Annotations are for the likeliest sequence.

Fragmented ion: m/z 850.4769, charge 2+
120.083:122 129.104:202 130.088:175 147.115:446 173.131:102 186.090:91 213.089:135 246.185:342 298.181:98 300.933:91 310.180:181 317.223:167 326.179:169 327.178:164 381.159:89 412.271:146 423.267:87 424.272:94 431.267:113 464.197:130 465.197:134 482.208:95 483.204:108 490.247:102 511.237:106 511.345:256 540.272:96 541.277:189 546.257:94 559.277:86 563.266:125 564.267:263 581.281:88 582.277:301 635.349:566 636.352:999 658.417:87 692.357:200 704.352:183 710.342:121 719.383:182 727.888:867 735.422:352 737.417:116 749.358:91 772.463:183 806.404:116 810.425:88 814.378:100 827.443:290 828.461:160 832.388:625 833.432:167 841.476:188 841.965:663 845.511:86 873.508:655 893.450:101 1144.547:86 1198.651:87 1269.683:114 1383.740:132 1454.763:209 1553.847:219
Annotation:
| m/z | ion |
|---|---|
| 120.083 | F immonium |
| 129.104 | y(1)-H2O |
| 130.088 | y(1)-NH3 |
| 147.115 | y(1) |
| 186.090 | int NA |
| 246.185 | y(2) |
| 317.223 | y(3) |
| 412.271 | b(4) |
| 431.267 | y(4) |
| 511.237 | int PGGNAN |
| 511.345 | b(5) |
| 635.349 | b(13)^2+ |
| 658.417 | b(6) |
| 692.357 | b(14)^2+ |
| 719.383 | b(15)-NH3^2+ |
| 727.888 | b(15)^2+ |
| 772.463 | b(7) |
| 810.425 | y(9)-NH3 |
| 827.443 | y(9) |
| 841.476 | p-H2O^2+ |
| 841.965 | p-NH3^2+ |
| 845.511 | a(8) |
| 873.508 | b(8) |
| 1198.651 | b(12) |
| 1269.683 | b(13) |
| 1383.740 | b(14) |
| 1454.763 | b(15) |
| 1553.847 | b(16) |
Potential peptides:
1. RGVVVFNTPGGNANAVK (0.99)
Calculated mass: 1698.9166 Da
Intensity explained: 53%
Backbone bonds with an ion: 10 of 16
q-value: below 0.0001
Precursor neutral mass: 1698.939 Da

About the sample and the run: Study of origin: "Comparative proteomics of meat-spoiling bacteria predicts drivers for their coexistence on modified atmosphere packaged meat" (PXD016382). Sample details: material: bacterial cells; medium: meat simulation medium; time: exponential growth phase. The protein sample was treated with trypsin for digestion. Instrument: Q Exactive HF-X; fragmentation: HCD.